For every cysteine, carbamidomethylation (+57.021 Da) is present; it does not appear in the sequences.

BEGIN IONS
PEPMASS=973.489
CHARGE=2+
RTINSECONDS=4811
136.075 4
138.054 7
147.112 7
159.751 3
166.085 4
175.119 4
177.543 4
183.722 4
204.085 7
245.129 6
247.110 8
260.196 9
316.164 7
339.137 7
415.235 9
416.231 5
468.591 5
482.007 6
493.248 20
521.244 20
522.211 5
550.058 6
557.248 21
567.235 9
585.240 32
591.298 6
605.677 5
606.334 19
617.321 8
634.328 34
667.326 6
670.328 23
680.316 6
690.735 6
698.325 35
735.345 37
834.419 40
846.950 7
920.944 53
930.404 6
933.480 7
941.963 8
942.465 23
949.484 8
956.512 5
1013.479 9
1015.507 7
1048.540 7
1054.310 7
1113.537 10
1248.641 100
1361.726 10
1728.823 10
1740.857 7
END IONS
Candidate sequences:
1. VM[Oxidation]NSHLPFAVVGSSDEIK	0.99
PTMs: oxidation on M2
Calculated monoisotopic mass: 1944.9615 Da
Bond coverage: 9 of 17
From protein: Septin (MEDL_22122, A0A8S3RF37)
Protein positions: 227-244
Protein's organism: Mytilus edulis
Residues the ladder does not order: V1-M2, N3-H5, P7-A9, G12-S13, S14-E16
Ion assignments:
147.112 y1
260.196 y2
591.298 y5
735.345 y7
834.419 y8
933.480 y9
1248.641 y12
1361.726 y13
247.110 b2
585.240 b5
698.325 b6
1013.479 b9
521.244 b5-CH4SO
567.235 b5-H2O
634.328 b6-CH4SO
680.316 b6-H2O
949.484 b9-CH4SO
557.248 a5
670.328 a6
245.129 internal PF
316.164 internal PFA
339.137 internal NSH
415.235 internal PFAV

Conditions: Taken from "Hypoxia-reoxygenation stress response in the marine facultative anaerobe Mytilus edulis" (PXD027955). The sample comes from Mytilus edulis. Conditions of this sample: material: digestive gland mitochondria; extract: phosphoprotein enrichment; treatment: hypoxia-reoxygenation (10 min anoxia, 15 min reoxygenation). Proteins were subjected to digestion with trypsin. Measurements were performed with Q Exactive as the instrument.